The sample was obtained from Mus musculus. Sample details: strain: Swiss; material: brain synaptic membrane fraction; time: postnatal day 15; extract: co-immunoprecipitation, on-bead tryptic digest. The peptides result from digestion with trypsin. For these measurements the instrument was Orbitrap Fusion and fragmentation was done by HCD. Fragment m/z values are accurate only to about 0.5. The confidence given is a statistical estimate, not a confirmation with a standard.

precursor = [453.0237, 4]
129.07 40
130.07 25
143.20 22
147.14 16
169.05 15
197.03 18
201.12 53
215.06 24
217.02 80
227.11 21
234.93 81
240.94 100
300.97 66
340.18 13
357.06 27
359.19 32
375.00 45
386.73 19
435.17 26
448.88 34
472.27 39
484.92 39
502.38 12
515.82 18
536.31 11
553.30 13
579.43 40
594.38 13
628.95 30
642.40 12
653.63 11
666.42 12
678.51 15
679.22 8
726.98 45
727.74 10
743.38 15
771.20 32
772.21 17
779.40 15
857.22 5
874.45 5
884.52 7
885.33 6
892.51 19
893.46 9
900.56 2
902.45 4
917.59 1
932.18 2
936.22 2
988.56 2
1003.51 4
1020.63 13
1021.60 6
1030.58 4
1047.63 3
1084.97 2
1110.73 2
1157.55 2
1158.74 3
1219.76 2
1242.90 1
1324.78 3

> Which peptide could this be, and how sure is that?
KDIPVVHQLLSRYLK (confidence 99%)

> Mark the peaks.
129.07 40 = y1-H2O
130.07 25 = unknown
143.20 22 = unknown
147.14 16 = y1
169.05 15 = unknown
197.03 18 = unknown
201.12 53 = unknown
215.06 24 = unknown
217.02 80 = unknown
227.11 21 = b2-NH3
234.93 81 = unknown
240.94 100 = unknown
300.97 66 = unknown
340.18 13 = b3-NH3
357.06 27 = b3
359.19 32 = unknown
375.00 45 = unknown
386.73 19 = unknown
435.17 26 = unknown
448.88 34 = precursor-H2O⁴⁺
472.27 39 = unknown
484.92 39 = y12³⁺
502.38 12 = unknown
515.82 18 = b9²⁺
536.31 11 = b5-NH3
553.30 13 = b5
579.43 40 = y4 or y9²⁺
594.38 13 = unknown
628.95 30 = y10²⁺
642.40 12 = unknown
653.63 11 = unknown
666.42 12 = y5
678.51 15 = y11²⁺
679.22 8 = unknown
726.98 45 = y12²⁺
727.74 10 = unknown
743.38 15 = unknown
771.20 32 = unknown
772.21 17 = unknown
779.40 15 = y6
857.22 5 = unknown
874.45 5 = y7-H2O
884.52 7 = unknown
885.33 6 = unknown
892.51 19 = y7
893.46 9 = y7 M+1
900.56 2 = b8-NH3
902.45 4 = unknown
917.59 1 = b8
932.18 2 = unknown
936.22 2 = unknown
988.56 2 = unknown
1003.51 4 = y8-NH3
1020.63 13 = y8
1021.60 6 = y8 M+1
1030.58 4 = b9
1047.63 3 = unknown
1084.97 2 = unknown
1110.73 2 = unknown
1157.55 2 = y9
1158.74 3 = unknown
1219.76 2 = unknown
1242.90 1 = unknown
1324.78 3 = unknown

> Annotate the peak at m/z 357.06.
m/z 357.06 is assigned as b3, that is, the first 3 residues (KDI), charge 1+.

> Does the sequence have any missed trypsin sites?
n = 2; after K1 and R12.